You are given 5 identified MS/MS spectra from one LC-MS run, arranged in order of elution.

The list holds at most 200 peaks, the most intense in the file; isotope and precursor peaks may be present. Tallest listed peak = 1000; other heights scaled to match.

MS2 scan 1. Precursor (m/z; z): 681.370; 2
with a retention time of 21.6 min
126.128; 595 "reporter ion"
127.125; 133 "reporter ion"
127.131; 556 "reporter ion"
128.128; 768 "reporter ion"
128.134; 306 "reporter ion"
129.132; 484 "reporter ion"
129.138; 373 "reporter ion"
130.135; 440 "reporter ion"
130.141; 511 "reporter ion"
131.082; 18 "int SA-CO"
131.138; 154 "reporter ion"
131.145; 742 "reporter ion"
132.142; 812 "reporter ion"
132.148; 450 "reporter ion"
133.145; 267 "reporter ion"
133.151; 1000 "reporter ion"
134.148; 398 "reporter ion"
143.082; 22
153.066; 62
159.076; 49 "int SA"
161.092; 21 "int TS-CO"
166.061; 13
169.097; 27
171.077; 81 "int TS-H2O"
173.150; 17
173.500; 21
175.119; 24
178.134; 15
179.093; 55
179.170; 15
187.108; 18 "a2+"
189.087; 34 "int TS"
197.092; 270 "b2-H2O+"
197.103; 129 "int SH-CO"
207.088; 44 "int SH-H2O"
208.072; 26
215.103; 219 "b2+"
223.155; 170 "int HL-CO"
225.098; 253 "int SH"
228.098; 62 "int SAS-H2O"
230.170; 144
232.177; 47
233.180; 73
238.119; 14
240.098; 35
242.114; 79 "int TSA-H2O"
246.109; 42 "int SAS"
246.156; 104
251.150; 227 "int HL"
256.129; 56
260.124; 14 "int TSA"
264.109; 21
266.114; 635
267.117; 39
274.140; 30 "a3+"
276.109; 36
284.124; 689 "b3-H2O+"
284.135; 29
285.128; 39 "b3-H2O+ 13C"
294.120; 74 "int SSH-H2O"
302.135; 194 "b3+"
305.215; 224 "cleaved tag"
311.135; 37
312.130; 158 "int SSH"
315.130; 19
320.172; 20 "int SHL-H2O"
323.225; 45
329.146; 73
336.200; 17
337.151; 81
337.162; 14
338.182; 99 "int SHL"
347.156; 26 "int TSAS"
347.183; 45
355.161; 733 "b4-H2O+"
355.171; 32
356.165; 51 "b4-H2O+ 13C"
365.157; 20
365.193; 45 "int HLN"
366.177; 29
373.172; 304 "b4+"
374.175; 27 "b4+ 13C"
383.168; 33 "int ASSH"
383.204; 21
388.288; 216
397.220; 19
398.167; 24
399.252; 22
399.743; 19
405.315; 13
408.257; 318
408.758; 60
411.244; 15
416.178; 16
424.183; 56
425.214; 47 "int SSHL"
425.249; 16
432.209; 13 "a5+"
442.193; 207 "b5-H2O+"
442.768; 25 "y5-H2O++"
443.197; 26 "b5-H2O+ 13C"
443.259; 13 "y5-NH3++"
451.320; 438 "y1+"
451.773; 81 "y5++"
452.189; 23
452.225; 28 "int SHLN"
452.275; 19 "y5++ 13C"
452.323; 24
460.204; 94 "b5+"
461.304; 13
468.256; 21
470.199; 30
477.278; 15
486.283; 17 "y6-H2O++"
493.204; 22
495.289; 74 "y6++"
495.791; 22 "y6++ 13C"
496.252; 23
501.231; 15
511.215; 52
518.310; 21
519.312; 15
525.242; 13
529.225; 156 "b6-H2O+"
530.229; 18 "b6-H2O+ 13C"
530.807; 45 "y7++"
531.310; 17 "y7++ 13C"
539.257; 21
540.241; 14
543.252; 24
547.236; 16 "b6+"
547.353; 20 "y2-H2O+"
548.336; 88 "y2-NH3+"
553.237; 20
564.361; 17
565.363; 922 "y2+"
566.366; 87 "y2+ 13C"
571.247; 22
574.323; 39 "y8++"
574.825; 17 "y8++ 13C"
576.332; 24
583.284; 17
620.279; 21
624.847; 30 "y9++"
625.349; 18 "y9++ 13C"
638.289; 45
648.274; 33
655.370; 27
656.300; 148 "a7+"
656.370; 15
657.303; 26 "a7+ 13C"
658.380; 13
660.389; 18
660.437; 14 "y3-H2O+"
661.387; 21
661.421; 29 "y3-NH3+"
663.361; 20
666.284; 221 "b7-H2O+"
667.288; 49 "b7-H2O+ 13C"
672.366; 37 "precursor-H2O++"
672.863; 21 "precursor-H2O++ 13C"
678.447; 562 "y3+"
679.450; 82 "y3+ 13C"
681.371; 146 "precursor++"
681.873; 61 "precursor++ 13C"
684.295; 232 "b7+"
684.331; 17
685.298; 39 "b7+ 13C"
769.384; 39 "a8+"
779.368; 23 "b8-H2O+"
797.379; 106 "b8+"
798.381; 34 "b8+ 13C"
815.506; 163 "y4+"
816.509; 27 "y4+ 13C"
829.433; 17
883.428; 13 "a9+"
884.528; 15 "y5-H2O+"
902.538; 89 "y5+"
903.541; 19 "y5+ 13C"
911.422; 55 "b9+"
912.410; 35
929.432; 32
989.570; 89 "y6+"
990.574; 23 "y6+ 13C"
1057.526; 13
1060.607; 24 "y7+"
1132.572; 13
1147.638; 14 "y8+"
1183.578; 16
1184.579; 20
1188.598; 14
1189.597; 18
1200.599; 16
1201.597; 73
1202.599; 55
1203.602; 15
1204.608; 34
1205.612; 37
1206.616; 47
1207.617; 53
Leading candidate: [+42.0106]-ATSASSHLNK[+304.2071], secure
Theoretical neutral mass: 1360.7271 Da; Backbone bonds with an ion: 9 of 9; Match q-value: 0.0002; Observed mass: 1360.725 Da

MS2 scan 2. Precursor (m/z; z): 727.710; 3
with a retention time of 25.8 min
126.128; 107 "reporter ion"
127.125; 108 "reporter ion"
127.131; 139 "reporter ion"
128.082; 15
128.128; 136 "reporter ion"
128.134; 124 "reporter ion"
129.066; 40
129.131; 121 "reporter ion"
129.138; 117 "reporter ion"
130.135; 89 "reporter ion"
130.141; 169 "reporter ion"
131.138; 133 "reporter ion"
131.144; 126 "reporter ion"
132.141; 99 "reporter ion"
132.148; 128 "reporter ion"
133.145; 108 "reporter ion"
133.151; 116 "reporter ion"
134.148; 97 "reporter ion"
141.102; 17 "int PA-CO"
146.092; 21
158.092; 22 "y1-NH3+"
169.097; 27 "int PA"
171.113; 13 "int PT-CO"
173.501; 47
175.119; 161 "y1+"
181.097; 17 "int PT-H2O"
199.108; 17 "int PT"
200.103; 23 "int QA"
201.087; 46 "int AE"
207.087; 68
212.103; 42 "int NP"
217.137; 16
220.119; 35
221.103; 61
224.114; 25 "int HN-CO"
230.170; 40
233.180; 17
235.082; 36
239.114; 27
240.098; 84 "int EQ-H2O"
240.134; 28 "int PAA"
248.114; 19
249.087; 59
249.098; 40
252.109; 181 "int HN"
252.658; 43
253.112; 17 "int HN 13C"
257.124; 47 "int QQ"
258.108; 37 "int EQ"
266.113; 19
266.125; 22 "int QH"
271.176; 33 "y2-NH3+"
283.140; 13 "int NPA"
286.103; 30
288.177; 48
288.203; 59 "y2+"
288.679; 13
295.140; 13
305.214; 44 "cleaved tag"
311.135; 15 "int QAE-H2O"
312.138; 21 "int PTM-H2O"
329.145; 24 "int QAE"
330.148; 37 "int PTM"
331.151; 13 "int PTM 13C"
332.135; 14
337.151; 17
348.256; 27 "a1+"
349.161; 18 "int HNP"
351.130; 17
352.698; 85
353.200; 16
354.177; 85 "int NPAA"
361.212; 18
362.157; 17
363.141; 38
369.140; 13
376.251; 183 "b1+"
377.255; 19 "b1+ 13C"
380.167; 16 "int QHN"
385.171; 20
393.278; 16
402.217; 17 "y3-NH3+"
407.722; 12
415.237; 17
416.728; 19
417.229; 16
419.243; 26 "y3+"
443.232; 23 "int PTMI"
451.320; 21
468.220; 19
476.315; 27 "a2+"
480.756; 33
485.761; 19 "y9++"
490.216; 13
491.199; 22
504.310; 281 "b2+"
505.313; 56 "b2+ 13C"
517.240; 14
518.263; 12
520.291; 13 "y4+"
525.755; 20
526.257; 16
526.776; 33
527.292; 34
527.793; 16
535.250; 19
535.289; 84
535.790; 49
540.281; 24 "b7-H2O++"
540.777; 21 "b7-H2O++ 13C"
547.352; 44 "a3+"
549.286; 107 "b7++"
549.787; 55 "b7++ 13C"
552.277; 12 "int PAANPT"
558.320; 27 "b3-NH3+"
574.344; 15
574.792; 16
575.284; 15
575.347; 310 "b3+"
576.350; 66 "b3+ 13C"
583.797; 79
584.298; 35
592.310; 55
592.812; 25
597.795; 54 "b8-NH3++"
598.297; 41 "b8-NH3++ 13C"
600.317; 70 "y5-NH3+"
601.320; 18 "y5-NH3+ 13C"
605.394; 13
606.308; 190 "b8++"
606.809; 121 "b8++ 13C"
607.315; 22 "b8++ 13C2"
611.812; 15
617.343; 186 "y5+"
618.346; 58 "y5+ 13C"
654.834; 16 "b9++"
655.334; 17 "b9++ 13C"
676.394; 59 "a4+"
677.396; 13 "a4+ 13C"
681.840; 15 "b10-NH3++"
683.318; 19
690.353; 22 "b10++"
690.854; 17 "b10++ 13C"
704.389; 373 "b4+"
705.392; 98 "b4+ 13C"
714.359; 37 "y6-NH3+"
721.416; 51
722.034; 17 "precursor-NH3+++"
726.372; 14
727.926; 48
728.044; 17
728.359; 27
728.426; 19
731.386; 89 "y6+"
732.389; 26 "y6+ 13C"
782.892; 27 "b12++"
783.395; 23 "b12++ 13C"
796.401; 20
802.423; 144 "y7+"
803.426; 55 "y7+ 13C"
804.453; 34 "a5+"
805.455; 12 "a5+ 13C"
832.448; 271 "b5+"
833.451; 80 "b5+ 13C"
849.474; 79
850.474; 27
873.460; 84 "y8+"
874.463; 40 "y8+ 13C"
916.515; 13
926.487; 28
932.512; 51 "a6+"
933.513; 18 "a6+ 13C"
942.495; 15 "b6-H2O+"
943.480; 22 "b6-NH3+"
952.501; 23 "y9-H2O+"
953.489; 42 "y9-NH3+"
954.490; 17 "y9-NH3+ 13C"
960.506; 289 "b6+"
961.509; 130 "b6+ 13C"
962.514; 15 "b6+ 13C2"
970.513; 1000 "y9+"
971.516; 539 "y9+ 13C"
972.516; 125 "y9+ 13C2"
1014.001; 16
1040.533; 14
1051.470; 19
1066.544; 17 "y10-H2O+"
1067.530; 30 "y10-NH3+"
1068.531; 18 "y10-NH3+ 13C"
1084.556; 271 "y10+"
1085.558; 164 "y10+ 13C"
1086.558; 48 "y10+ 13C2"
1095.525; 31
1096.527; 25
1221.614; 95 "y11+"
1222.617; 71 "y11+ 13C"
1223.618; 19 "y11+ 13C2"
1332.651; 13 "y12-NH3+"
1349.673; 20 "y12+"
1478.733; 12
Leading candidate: [+304.2071]-AQAEQQHNPAANPTMIR, secure
Theoretical neutral mass: 2180.1081 Da; Backbone bonds with an ion: 16 of 16; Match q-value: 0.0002; Protein: CCR4-NOT transcription complex, subunit 1 (Cnot1, G3V7M0); Position in protein: 1913-1929; Observed mass: 2180.108 Da

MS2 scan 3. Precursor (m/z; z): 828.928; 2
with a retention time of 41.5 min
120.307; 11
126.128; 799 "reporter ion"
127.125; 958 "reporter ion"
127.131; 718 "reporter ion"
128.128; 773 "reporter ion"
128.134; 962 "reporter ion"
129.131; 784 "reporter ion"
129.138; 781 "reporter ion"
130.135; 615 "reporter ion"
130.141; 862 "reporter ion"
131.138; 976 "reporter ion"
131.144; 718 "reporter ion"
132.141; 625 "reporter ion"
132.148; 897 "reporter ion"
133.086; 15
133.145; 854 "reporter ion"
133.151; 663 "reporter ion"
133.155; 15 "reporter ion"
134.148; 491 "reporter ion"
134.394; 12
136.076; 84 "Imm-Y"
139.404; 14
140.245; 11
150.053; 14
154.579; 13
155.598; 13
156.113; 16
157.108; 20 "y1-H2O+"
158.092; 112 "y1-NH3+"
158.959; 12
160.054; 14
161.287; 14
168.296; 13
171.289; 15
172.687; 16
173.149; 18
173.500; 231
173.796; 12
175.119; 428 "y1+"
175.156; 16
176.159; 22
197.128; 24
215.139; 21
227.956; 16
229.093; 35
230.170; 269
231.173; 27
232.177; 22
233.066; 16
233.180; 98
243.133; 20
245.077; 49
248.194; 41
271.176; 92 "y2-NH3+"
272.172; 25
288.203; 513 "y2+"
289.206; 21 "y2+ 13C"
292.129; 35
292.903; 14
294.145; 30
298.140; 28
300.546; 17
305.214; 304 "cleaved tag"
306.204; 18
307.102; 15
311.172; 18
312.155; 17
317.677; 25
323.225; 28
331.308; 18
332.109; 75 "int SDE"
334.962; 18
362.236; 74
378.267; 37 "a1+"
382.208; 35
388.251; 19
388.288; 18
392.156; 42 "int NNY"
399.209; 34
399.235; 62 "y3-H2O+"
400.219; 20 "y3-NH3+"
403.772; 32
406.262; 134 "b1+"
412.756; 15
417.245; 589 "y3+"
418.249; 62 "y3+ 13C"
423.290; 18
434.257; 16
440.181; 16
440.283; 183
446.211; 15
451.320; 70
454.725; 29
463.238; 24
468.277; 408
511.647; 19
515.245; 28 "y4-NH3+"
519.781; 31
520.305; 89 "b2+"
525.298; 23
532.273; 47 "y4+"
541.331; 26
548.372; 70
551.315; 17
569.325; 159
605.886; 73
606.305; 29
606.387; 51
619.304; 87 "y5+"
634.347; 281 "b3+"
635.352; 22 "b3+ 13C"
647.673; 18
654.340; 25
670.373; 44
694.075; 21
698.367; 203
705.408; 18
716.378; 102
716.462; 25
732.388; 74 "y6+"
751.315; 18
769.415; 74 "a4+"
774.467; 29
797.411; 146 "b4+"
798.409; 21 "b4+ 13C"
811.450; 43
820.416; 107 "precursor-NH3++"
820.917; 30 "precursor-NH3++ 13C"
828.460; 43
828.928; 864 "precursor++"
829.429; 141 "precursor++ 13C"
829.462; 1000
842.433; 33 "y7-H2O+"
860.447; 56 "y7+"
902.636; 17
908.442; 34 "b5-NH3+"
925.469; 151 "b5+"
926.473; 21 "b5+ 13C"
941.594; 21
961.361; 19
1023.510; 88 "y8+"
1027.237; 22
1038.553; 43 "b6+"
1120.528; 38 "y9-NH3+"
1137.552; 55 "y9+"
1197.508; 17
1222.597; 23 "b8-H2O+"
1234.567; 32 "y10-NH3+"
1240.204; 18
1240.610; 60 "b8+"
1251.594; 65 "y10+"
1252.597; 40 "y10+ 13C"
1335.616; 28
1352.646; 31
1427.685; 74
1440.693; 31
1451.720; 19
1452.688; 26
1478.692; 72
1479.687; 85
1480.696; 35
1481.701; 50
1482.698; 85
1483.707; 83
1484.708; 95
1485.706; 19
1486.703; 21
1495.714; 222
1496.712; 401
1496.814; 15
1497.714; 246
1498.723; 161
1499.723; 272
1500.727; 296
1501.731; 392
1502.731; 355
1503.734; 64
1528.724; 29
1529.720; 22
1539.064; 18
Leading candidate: [+304.2071]-TNNYQLSDELR, secure
Theoretical neutral mass: 1655.8440 Da; Backbone bonds with an ion: 10 of 10; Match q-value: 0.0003; Protein: GRIP1-associated protein 1 (Gripap1, Q9JHZ4); Position in protein: 22-32; Observed mass: 1655.841 Da

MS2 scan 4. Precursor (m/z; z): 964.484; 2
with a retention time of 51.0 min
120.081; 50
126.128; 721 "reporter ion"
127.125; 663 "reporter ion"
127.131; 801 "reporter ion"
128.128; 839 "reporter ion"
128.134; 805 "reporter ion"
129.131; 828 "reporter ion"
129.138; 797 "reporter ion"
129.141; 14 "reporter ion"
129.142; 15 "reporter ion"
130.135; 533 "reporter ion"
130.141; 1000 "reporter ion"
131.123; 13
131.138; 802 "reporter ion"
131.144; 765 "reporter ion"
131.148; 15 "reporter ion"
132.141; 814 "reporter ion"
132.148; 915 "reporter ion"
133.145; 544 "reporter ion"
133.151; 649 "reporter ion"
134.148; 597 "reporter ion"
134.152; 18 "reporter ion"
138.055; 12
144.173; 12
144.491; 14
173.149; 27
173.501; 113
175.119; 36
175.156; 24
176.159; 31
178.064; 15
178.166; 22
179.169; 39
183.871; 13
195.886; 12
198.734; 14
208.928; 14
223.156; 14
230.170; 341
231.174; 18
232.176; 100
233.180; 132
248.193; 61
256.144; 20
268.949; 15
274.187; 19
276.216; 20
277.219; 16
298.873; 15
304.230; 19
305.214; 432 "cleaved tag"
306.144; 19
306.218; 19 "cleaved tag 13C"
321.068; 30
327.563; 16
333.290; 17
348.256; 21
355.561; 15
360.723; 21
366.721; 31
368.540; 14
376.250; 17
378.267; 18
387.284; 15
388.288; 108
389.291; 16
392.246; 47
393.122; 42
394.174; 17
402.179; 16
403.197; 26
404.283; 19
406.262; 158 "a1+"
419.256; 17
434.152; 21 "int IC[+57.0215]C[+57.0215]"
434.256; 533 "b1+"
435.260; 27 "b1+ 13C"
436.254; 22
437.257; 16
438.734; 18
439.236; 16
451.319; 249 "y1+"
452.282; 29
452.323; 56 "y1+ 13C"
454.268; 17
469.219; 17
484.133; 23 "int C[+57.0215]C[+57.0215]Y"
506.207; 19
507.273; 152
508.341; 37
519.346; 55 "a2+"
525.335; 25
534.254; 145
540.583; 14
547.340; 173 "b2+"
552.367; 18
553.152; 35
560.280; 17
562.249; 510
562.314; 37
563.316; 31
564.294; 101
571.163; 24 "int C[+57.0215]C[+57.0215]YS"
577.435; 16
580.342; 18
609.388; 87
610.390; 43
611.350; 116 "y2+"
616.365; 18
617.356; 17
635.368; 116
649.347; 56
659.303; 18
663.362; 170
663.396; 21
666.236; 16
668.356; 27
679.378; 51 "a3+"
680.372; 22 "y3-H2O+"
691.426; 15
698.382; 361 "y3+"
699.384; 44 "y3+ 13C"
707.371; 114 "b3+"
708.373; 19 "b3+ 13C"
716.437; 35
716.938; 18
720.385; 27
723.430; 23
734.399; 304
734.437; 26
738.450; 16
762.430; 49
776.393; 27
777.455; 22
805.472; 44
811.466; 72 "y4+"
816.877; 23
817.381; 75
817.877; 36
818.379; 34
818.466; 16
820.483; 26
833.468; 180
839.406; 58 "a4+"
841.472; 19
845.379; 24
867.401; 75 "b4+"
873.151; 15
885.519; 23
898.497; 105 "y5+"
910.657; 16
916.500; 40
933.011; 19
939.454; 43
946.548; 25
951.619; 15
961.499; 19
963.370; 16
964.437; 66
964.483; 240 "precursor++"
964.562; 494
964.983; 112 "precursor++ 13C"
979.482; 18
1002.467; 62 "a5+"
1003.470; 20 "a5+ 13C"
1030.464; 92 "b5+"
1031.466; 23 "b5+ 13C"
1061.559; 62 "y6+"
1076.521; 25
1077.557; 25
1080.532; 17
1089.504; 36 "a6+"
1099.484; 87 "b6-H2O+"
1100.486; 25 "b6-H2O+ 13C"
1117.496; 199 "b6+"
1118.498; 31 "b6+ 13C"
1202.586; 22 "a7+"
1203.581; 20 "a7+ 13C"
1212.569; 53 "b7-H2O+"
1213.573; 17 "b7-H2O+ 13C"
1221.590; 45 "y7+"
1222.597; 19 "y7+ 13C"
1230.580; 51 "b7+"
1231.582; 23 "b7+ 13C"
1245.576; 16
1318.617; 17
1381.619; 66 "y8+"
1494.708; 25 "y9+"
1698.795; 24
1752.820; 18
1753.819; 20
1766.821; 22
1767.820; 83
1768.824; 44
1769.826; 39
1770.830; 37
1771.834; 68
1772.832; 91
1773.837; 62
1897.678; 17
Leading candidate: [+304.2071]-EIC[+57.0215]C[+57.0215]YSISC[+57.0215]K[+304.2071], secure
Theoretical neutral mass: 1926.9499 Da; Backbone bonds with an ion: 9 of 9; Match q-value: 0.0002; Observed mass: 1926.953 Da

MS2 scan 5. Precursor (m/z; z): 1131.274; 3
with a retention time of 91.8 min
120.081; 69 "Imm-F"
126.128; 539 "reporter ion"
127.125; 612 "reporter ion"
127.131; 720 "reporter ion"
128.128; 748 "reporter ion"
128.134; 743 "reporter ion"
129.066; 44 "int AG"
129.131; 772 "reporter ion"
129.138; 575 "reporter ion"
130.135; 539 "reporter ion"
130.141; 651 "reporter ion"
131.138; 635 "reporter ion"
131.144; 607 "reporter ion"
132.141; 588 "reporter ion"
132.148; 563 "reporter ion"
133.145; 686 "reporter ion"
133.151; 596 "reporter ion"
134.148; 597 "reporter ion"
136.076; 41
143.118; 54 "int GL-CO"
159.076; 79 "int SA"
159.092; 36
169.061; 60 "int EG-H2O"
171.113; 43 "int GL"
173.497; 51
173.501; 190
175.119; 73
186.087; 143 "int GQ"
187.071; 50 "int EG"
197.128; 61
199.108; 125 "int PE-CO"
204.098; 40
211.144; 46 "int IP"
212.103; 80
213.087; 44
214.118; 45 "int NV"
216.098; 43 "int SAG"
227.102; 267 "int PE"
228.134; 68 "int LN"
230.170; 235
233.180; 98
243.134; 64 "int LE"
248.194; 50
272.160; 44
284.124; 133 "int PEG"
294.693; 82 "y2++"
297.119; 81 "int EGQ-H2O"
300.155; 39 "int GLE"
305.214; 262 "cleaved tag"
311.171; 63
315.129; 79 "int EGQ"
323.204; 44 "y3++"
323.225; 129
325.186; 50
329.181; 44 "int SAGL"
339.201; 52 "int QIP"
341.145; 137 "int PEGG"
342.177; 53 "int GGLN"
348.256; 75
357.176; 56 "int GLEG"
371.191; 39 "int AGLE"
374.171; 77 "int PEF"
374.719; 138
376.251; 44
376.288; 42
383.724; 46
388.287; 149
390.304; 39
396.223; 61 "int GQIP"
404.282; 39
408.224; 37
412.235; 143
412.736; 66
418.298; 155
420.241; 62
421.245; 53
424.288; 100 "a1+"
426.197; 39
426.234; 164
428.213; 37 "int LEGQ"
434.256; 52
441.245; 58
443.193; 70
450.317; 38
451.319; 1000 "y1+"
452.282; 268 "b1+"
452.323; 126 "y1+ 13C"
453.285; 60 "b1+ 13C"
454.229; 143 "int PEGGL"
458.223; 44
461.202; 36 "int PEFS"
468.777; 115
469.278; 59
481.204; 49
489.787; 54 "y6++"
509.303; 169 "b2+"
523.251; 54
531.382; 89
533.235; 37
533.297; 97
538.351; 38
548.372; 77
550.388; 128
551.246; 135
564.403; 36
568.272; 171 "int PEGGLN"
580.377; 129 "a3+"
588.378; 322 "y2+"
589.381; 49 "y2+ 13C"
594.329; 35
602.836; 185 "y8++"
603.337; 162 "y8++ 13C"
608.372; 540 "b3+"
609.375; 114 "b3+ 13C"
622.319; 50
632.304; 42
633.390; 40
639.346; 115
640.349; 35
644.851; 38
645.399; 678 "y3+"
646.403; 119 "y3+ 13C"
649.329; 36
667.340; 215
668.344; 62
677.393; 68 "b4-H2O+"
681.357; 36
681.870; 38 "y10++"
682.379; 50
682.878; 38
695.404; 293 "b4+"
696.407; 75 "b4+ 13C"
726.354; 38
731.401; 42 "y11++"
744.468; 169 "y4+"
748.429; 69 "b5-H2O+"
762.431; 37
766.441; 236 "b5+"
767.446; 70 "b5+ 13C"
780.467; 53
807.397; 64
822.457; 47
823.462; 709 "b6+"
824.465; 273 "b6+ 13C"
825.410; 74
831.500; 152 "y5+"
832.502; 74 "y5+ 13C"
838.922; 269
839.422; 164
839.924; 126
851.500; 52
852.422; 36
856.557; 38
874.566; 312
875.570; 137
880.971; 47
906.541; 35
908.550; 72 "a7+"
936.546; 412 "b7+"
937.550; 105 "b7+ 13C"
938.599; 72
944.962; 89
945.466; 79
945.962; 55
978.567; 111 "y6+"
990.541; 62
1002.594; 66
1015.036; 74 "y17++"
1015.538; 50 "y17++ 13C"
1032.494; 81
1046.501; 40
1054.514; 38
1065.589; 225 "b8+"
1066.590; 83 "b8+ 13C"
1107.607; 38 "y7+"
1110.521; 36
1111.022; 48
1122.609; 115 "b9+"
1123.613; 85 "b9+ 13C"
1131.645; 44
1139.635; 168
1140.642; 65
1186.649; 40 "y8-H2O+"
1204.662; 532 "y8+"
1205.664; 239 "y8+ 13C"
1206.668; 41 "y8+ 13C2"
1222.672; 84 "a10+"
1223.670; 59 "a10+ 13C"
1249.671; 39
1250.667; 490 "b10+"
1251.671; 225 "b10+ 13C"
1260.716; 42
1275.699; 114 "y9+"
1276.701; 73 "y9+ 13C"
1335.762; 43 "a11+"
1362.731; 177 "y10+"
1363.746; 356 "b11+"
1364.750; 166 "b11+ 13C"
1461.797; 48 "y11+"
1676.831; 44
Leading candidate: [+304.2071]-FGVSAGLEGQIPEGGLNVSAPEFSVGHK[+304.2071], secure
Theoretical neutral mass: 3390.8069 Da; Backbone bonds with an ion: 22 of 27; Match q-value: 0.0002; Protein: AHNAK nucleoprotein (Ahnak, A0ABK0LFP9); Position in protein: 351-378; Observed mass: 3390.800 Da

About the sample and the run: Material from Rattus norvegicus was analysed. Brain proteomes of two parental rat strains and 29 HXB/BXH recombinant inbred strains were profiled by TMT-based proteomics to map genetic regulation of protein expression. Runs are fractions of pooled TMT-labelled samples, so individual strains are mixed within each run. Sample conditions: material: whole brain. Protease used: trypsin. Acquired on Orbitrap Fusion with HCD.